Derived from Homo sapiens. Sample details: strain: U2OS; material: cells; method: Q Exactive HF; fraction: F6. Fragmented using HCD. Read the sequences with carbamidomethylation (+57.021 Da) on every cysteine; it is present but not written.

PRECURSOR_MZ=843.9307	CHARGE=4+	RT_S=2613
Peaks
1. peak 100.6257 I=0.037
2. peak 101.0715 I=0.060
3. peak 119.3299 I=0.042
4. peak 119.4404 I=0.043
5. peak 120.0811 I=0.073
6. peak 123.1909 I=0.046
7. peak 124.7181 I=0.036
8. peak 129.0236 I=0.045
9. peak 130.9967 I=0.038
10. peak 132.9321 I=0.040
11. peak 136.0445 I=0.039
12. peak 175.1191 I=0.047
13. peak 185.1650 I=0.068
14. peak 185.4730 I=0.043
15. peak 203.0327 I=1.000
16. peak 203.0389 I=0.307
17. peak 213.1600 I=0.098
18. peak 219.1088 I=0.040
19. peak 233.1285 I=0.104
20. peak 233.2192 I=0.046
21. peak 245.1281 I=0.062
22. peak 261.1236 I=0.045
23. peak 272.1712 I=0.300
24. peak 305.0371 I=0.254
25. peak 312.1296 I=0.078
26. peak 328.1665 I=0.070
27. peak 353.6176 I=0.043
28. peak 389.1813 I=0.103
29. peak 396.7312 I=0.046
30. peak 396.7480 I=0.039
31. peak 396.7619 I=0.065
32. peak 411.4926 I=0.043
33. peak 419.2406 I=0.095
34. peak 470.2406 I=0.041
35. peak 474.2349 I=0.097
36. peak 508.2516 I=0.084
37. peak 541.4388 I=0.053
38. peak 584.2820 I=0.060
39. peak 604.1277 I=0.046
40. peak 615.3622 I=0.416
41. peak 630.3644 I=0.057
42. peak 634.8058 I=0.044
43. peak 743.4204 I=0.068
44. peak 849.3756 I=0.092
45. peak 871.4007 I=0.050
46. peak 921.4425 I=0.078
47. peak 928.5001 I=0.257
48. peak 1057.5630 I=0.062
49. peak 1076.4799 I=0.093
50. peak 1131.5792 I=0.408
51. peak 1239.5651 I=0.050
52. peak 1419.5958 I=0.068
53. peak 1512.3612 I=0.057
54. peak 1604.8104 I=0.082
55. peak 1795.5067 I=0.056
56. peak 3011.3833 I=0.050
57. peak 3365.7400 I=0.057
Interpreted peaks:
m/z 175.1191: y1 +R
m/z 272.1712: y2 +P
m/z 419.2406: y3 +F
m/z 615.3622: y5 +PV
m/z 743.4204: y6 +Q
m/z 928.5001: y8 +GQ
m/z 312.1296: b3 +SSH
m/z 508.2516: b5 +PV
m/z 921.4425: b9
m/z 1131.5792: b11 +PL
m/z 1604.8104: b15
m/z 470.2406: int(PGPAF)
m/z 474.2349: int(PFTQ)
m/z 584.2820: int(PGPAFN)
m/z 101.0715: imm Q
m/z 120.0811: imm F
Proposed sequence: SSHPVPTQSPLPFTQPGPAFNQQGQQPVFPR isolated at M+1 - 80%; or SSHPVPTQSPLPFTQPGPAFN(+0.98)QQGQQPVFPR - 5%
Protein match: RNA-binding protein 33 (RBM33, Q96EV2)
Position in protein: 494-524
Measured neutral mass: 3371.694 Da (M+1 peak)